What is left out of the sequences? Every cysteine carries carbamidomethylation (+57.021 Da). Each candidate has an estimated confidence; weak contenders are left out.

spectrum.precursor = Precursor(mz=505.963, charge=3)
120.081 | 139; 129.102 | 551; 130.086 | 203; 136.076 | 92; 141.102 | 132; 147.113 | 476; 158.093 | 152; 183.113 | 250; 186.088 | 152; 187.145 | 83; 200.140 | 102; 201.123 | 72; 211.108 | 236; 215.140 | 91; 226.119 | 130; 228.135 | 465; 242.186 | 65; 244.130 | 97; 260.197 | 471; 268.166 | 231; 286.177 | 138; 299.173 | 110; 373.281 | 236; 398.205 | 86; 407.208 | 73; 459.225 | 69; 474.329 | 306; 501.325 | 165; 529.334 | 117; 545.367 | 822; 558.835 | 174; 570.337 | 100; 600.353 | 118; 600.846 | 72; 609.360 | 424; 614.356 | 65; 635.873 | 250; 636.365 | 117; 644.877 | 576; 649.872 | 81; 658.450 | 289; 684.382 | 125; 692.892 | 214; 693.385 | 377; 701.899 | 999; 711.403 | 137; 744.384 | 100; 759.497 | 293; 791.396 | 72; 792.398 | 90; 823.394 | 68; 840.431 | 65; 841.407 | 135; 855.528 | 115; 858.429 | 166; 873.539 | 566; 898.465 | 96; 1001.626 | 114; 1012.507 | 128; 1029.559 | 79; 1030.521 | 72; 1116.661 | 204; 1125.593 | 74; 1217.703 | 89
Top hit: INATDKNTLATLLK, very high, 99%
Mods: none | Monoisotopic mass: 1514.8668 Da | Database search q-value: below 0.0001 | Species: Toxoplasma gondii | Precursor neutral mass: 1514.867 Da | Order taken from the database: none
Matched peaks: 147.113 y1 | 260.197 y2 | 373.281 y3 | 187.145 y3++ | 474.329 y4 | 545.367 y5 | 658.450 y6 | 759.497 y7 | 873.539 y8 | 1001.626 y9 | 501.325 y9++ | 1116.661 y10 | 558.835 y10++ | 1217.703 y11 | 609.360 y11++ | 644.877 y12++ | 701.899 y13++ | 228.135 b2 | 299.173 b3 | 858.429 b8 | 129.102 y1-H2O | 130.086 y1-NH3 | 242.186 y2-H2O | 855.528 y8-H2O | 600.353 y11-H2O++ | 600.846 y11-NH3++ | 635.873 y12-H2O++ | 636.365 y12-NH3++ | 692.892 y13-H2O++ | 693.385 y13-NH3++ | 211.108 b2-NH3 | 840.431 b8-H2O | 841.407 b8-NH3 | 1125.593 b11-H2O | 200.140 a2 | 158.093 int NA-CO | 186.088 int NA | 215.140 int TL | 244.130 int DK | 268.166 int TLA-H2O | 286.177 int TLA

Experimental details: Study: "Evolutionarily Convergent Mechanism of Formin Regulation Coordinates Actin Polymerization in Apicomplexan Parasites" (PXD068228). Species: Toxoplasma gondii ME49. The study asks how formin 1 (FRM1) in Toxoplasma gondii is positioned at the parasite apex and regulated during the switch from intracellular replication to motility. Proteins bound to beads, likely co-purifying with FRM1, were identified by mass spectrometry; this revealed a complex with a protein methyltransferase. Conditions of this sample: strain: ME49; extract: in-gel tryptic digest. Proteins were cut into peptides with trypsin. Spectra were acquired on Orbitrap Eclipse.